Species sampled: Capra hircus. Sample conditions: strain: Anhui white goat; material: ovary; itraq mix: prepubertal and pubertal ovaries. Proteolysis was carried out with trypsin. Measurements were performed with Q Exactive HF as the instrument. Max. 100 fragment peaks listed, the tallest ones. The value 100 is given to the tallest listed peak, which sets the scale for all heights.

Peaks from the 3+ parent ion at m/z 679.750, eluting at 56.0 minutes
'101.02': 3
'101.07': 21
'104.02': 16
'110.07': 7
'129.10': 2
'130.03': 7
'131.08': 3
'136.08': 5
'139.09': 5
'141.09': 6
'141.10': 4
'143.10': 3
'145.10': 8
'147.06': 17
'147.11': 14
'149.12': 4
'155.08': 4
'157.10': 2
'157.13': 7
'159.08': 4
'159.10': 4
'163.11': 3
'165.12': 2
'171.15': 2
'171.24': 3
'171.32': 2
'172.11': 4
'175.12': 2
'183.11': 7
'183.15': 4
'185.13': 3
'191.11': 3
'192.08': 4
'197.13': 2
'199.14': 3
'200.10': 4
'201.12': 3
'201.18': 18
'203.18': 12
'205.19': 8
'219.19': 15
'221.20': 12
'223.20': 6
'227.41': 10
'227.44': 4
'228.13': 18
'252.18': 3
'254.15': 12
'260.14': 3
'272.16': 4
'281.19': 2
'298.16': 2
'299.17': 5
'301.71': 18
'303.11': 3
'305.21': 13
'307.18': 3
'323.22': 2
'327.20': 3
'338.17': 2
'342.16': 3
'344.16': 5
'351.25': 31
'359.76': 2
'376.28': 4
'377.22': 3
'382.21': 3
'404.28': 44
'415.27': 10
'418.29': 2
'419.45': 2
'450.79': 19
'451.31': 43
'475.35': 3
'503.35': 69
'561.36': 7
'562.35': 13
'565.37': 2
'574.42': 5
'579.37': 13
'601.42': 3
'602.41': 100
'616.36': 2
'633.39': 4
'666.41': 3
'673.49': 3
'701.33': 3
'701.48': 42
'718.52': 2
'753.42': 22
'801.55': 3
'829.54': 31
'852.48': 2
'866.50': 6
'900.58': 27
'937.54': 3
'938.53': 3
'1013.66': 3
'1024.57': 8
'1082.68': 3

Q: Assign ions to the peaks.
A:
| m/z | ion |
|---|---|
| 101.07 | immonium Q |
| 131.08 | int SA-CO |
| 157.13 | int AI-CO |
| 159.08 | int SA |
| 171.15 | int VV-CO |
| 172.11 | int QA-CO |
| 185.13 | int AI |
| 199.14 | int VV |
| 200.10 | int QA |
| 228.13 | int VQ |
| 254.15 | int AIS-H2O |
| 272.16 | int AIS |
| 299.17 | int VQA |
| 305.21 | intact tag |
| 327.20 | int VVQ |
| 376.28 | a1 |
| 377.22 | y3²⁺ |
| 404.28 | b1 |
| 451.31 | y1 |
| 475.35 | a2 |
| 503.35 | b2 |
| 561.36 | y2-H2O |
| 562.35 | y2-NH3 |
| 574.42 | a3 |
| 579.37 | y2 |
| 602.41 | b3 |
| 673.49 | a4 |
| 701.48 | b4 |
| 753.42 | y3 |
| 801.55 | a5 |
| 829.54 | b5 |
| 866.50 | y4 |
| 900.58 | b6 |
| 937.54 | y5 |
| 1013.66 | b7 |
| 1024.57 | y6 |
| 1082.68 | b8-H2O |

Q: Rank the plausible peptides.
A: [iTRAQ8plex]-VVVVQAISALC[Propionamide]QK[iTRAQ8plex]
Reliability: 0.90
Lower-ranked matches: -

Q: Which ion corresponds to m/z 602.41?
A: m/z 602.41 represents b3, namely the first 3 residues (VVV), charge 1+.

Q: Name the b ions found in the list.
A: b1, b2, b3, b4, b5, b6 and b7.

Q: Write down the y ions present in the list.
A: y1, y2, y3, y4, y5 and y6.